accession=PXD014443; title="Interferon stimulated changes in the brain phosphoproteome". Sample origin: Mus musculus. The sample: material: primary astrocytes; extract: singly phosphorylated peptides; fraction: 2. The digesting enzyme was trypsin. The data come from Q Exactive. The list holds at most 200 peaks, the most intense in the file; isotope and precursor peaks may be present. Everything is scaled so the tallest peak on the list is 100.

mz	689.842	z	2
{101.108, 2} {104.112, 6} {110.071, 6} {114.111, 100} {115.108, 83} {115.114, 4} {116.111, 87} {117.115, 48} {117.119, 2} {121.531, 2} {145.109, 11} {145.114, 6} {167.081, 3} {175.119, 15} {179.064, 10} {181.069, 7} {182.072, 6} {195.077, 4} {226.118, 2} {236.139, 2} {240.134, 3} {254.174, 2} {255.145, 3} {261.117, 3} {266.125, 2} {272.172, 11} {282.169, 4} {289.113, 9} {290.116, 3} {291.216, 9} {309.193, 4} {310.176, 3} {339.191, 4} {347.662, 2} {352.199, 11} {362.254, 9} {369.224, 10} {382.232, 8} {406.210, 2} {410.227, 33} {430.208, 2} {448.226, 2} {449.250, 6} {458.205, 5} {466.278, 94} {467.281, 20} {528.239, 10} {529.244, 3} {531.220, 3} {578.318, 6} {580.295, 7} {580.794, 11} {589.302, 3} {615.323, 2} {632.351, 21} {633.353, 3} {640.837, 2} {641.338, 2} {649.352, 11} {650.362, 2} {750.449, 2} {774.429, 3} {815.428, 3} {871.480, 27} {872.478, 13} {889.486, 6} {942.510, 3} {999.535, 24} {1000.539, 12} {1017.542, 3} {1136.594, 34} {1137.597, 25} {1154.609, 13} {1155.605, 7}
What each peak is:
175.119: y1
272.172: y2
369.224: y3
466.278: y4
282.169: b1
339.191: b2
410.227: b3
578.318: b5
649.352: b6
255.145: y2-17
352.199: y3-17
449.250: y4-17
632.351: y6-98
774.429: y8-98
871.480: y9-98
942.510: y10-98
999.535: y11-98
815.428: b8-98
254.174: a1
382.232: a3
226.118: GAP internal
240.134: APA internal
110.071: imm(H)
145.109: tag ion
114.111: reporter
115.108: reporter
115.114: reporter
116.111: reporter
117.115: reporter
117.119: reporter
467.281: y4 iso1
633.353: y6-98 iso1
872.478: y9-98 iso1
1000.539: y11-98 iso1
Best hit: (+144.10)-HGAPAAPS(+79.97)PPPR
Confidence in the match: 0.99
Modifications: an iTRAQ 4-plex tag on the N-terminus and phosphorylation on S8
Monoisotopic mass: 1377.6676 Da
Intensity explained: 75%
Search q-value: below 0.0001
Source protein: TBC1 domain family member 10B (Tbc1d10b, Q8BHL3)